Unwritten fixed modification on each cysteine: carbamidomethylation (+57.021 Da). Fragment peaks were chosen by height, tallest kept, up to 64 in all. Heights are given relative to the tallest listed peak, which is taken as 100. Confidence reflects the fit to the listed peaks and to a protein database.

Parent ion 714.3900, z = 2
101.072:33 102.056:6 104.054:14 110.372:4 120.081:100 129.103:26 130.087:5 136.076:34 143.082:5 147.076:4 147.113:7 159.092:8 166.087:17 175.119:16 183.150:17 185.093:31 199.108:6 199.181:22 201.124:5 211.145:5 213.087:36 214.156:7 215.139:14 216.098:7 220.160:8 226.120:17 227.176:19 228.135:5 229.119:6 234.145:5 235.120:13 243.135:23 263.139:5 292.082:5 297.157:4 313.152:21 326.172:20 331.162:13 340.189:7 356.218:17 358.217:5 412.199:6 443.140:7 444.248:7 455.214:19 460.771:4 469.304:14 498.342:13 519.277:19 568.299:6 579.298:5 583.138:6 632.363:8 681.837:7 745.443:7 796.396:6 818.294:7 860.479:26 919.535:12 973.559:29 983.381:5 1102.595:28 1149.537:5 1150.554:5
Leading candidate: DPIELDLIGDISK - near certain
Modified residues: none
Chemical formula: C63H106N14O23
Theoretical neutral mass: 1426.7555 Da
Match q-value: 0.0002
Measured neutral mass: 1426.765 Da
Order taken from the database: D1-P2, G9-I11
Identified fragments:
* 102.056 = Imm-E
* 129.103 = y1-H2O
* 130.087 = y1-NH3
* 147.113 = y1
* 185.093 = a2
* 213.087 = b2
* 234.145 = y2
* 326.172 = b3
* 340.189 = internal PIE
* 356.218 = internal IEL
* 444.248 = y4-H2O
* 455.214 = b4
* 519.277 = y5
* 568.299 = b5
* 632.363 = y6
* 745.443 = y7
* 860.479 = y8
* 973.559 = y9
* 1102.595 = y10

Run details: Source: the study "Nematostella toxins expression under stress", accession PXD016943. This sample is of Nematostella vectensis origin. Experimental condition: material: whole polyps (3 females pooled); strain: North Carolina population; treatment: control (20 °C, normal conditions). Digestion protease: trypsin. The measurements used Q Exactive as the mass spectrometer and HCD for fragmentation.